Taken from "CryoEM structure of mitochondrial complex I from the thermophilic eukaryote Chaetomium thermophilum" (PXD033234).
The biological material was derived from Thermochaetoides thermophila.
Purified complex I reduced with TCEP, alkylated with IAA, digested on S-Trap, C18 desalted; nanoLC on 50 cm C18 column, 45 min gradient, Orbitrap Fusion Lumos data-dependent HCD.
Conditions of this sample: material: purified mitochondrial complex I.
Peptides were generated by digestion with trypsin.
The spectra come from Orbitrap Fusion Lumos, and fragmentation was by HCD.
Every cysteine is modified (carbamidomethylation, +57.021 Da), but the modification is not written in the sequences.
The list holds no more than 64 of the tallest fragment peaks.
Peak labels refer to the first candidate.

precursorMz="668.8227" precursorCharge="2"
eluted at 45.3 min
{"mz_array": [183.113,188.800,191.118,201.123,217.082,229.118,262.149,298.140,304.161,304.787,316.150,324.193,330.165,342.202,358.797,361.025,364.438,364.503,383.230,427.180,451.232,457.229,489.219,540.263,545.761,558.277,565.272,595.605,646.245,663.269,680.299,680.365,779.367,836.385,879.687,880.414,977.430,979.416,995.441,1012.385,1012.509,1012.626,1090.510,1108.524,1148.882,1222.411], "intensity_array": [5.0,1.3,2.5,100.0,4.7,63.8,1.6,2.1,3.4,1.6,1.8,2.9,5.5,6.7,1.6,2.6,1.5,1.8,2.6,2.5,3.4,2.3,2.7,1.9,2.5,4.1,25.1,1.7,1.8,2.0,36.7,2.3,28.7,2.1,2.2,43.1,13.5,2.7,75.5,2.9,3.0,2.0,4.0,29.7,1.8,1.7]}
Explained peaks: y2 = 304.16, y3 = 451.23, y4 = 565.27, y5 = 680.30, y6 = 779.37, y7 = 880.41, y8 = 995.44, y9 = 1108.52, b2 = 229.12, b3 = 342.20, b4 = 457.23, b5 = 558.28, y5-17 = 663.27, y8-18 = 977.43, y8-18^2+ = 489.22, y9-18 = 1090.51, y9-18^2+ = 545.76, b3-18 = 324.19, b5-18 = 540.26, a2 = 201.12, internal DT = 217.08, internal DTV-18 = 298.14, internal DTV = 316.15, internal LDT = 330.17
Top hit: DLLDTVDNFER [0.99]
Elemental formula: C57H89N15O22
Theoretical neutral mass: 1335.6307 Da
Mass error: +0.1 ppm
Share of listed intensity explained: 91%
Cleavages seen: 8 of 10
Source protein: GrpE protein homolog (CTHT_0016060, G0S257)
Measured neutral mass: 1335.631 Da
Order not shown by the fragments: D1-L2, E10-R11